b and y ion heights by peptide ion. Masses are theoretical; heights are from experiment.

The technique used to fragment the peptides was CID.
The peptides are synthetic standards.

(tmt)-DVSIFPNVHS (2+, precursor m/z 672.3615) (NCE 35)
243.109  160 "y(2)+"
342.177  30 "y(3)+"
345.197  140 "b(1)+"
444.266  60 "b(2)+"
456.220  30 "y(4)+"
531.298  80 "b(3)+"
553.273  290 "y(5)+"
619.840  799 "b(9)++"
644.382  679 "b(4)+"
700.341  100 "y(6)+"
791.450  999 "b(5)+"
813.425  30 "y(7)+"
888.503  30 "b(6)+"
900.457  40 "y(8)+"
999.526  60 "y(9)+"
1002.546  260 "b(7)+"
1101.614  899 "b(8)+"

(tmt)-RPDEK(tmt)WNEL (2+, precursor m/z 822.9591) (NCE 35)
386.271  230 "b(1)+"
483.324  20 "b(2)+"
542.829  70 "b(5)++"
598.351  999 "b(3)+"
630.327  10 "y(8)++"
635.869  110 "b(6)++"
692.891  320 "b(7)++"
727.394  140 "b(4)+"
757.412  809 "b(8)++"
918.525  240 "y(5)+"
1047.567  899 "y(6)+"
1084.651  20 "b(5)+"
1162.594  10 "y(7)+"
1259.647  400 "y(8)+"

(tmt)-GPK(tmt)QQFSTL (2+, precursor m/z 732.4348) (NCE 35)
233.150  10 "y(2)+"
287.192  70 "b(1)+"
435.284  170 "b(4)++"
499.313  589 "b(5)++"
572.848  909 "b(6)++"
589.343  10 "y(8)++"
616.364  999 "b(7)++"
666.887  959 "b(8)++"
723.367  669 "y(6)+"
741.502  50 "b(3)+"
869.561  100 "b(4)+"
997.620  70 "b(5)+"
1080.625  20 "y(7)+"
1144.688  40 "b(6)+"
1177.678  180 "y(8)+"
1231.720  40 "b(7)+"

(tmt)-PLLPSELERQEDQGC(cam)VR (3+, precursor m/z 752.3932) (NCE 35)
440.307  80 "b(2)+"
491.239  20 "y(4)+"
496.217  10 "y(8)++"
553.391  150 "b(3)+"
574.267  90 "y(9)++"
619.298  470 "y(5)+"
632.877  50 "b(9)++"
638.789  20 "y(10)++"
695.331  170 "y(11)++"
696.906  60 "b(10)++"
734.325  110 "y(6)+"
737.476  60 "b(5)+"
761.427  40 "b(11)++"
818.941  999 "b(12)++"
851.894  110 "y(14)++"
863.368  40 "y(7)+"
866.518  100 "b(6)+"
882.970  10 "b(13)++"
908.436  50 "y(15)++"
911.481  40 "b(14)++"
964.978  30 "y(16)++"
991.426  90 "y(8)+"
1041.030  60 "b(16)++"
1108.645  50 "b(8)+"

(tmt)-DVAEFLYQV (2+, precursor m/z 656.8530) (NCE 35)
246.145  150 "y(2)+"
409.208  187 "y(3)+"
444.266  25 "b(2)+"
515.303  87 "b(3)+"
522.292  150 "y(4)+"
644.345  150 "b(4)+"
669.361  50 "y(5)+"
791.414  225 "b(5)+"
798.403  25 "y(6)+"
869.440  25 "y(7)+"
904.498  999 "b(6)+"
1067.561  587 "b(7)+"

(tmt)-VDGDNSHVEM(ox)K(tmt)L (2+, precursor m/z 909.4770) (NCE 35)
444.266  666 "b(2)+"
616.314  999 "b(4)+"
636.395  166 "y(3)+"
730.357  166 "b(5)+"
765.438  166 "y(4)+"
817.389  166 "b(6)+"
843.930  500 "b(11)++"
864.506  166 "y(5)+"
954.448  166 "b(7)+"
1053.516  333 "b(8)+"
1182.559  333 "b(9)+"
1202.640  500 "y(8)+"
1374.688  333 "y(10)+"

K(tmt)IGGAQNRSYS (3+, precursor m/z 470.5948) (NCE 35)
269.113  50 "y(2)+"
293.200  10 "b(4)++"
313.648  20 "y(5)++"
328.718  100 "b(5)++"
356.145  30 "y(3)+"
377.678  30 "y(6)++"
392.748  220 "b(6)++"
413.196  30 "y(7)++"
449.769  500 "b(7)++"
512.246  40 "y(4)+"
526.760  20 "y(10)++"
527.820  80 "b(8)++"
528.371  110 "b(3)+"
571.336  230 "b(9)++"
585.392  30 "b(4)+"
626.289  70 "y(5)+"
652.867  999 "b(10)++"
656.429  30 "b(5)+"
754.348  40 "y(6)+"

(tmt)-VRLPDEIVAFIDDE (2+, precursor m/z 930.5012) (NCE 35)
329.239  30 "b(1)+"
378.114  30 "y(3)+"
485.340  40 "b(2)+"
491.198  30 "y(4)+"
526.819  110 "b(7)++"
576.353  180 "b(8)++"
598.424  70 "b(3)+"
611.871  500 "b(9)++"
638.267  30 "y(5)+"
685.406  539 "b(10)++"
695.477  20 "b(4)+"
709.304  30 "y(6)+"
741.948  210 "b(11)++"
766.386  60 "y(13)++"
799.461  839 "b(12)++"
808.372  60 "y(7)+"
810.503  230 "b(5)+"
856.975  999 "b(13)++"
921.456  130 "y(8)+"
939.546  60 "b(6)+"
1050.499  10 "y(9)+"
1052.630  100 "b(7)+"
1151.699  160 "b(8)+"
1222.736  180 "b(9)+"
1262.579  20 "y(11)+"
1369.804  100 "b(10)+"
1482.888  30 "b(11)+"
1531.764  20 "y(13)+"

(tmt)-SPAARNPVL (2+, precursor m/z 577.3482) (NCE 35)
231.170  30 "y(2)+"
317.202  440 "b(1)+"
328.223  50 "y(3)+"
335.206  40 "y(6)++"
356.719  410 "b(5)++"
414.255  599 "b(2)+"
442.266  30 "y(4)+"
462.267  120 "b(7)++"
485.292  100 "b(3)+"
511.801  999 "b(8)++"
556.329  150 "b(4)+"
598.367  20 "y(5)+"
669.404  40 "y(6)+"
712.430  80 "b(5)+"
740.441  30 "y(7)+"
826.473  40 "b(6)+"
837.494  929 "y(8)+"

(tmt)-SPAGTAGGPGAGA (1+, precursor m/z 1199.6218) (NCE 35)
372.188  40 "y(5)+"
429.209  40 "y(6)+"
485.292  100 "b(3)+"
486.231  40 "y(7)+"
542.314  120 "b(4)+"
557.268  40 "y(8)+"
643.361  330 "b(5)+"
714.398  460 "b(6)+"
715.337  60 "y(10)+"
771.420  410 "b(7)+"
786.374  20 "y(11)+"
828.441  879 "b(8)+"
883.427  859 "y(12)+"
925.494  30 "b(9)+"
982.516  300 "b(10)+"
1053.553  999 "b(11)+"
1110.574  400 "b(12)+"